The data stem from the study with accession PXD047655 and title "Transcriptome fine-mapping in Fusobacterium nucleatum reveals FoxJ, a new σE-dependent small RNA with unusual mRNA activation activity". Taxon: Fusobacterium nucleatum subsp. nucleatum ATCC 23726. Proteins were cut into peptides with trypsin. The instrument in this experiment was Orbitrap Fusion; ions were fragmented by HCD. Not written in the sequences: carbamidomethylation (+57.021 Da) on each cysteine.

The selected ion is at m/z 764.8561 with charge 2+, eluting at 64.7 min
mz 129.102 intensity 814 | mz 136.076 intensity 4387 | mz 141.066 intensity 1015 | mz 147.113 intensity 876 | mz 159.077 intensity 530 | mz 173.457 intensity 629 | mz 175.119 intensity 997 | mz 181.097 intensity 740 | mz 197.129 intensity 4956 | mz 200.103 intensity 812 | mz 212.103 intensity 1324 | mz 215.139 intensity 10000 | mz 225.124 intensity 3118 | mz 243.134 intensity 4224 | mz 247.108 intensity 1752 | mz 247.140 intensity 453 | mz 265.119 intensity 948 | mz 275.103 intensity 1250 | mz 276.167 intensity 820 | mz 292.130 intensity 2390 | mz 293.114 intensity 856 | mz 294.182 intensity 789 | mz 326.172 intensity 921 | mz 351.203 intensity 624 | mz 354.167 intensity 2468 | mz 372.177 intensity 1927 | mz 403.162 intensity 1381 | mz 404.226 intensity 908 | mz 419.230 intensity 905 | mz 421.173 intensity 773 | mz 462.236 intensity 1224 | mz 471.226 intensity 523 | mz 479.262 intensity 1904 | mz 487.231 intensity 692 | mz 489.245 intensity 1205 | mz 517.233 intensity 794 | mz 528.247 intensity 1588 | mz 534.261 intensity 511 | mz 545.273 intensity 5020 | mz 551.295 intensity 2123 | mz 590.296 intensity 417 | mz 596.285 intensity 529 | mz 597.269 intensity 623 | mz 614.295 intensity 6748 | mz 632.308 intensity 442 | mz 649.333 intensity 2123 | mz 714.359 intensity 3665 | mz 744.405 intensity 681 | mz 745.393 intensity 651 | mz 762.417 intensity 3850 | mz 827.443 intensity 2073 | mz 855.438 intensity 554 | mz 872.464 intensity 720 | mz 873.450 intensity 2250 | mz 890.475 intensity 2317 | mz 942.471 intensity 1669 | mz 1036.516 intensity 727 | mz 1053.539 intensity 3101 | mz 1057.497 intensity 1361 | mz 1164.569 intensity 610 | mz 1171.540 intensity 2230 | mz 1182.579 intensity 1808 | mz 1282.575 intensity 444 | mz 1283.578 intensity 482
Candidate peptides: {"GTAQNDDIYFQTR": 0.99}
PTMs: none | Molecular formula: C65H97N19O24 | Intensity explained: 22% | Bonds covered: 10 of 12 | Protein: Pyruvate synthase (nifJ, D5RDA3) | Protein positions: 219-231 | Taxon: Fusobacterium nucleatum | Neutral mass: 1527.698 Da | Order taken from the database: G1-T2, A3-Q4
Assignments: {"136.076": "Imm-Y", "141.066": "b2-H2O", "159.077": "b2", "175.119": "y1", "212.103": "b3-H2O", "276.167": "y2", "404.226": "y3", "551.295": "y4", "714.359": "y5", "827.443": "y6", "942.471": "y7", "1057.497": "y8", "1171.540": "y9", "1282.575": "y10-NH3", "1283.578": "y10-NH3 iso1"}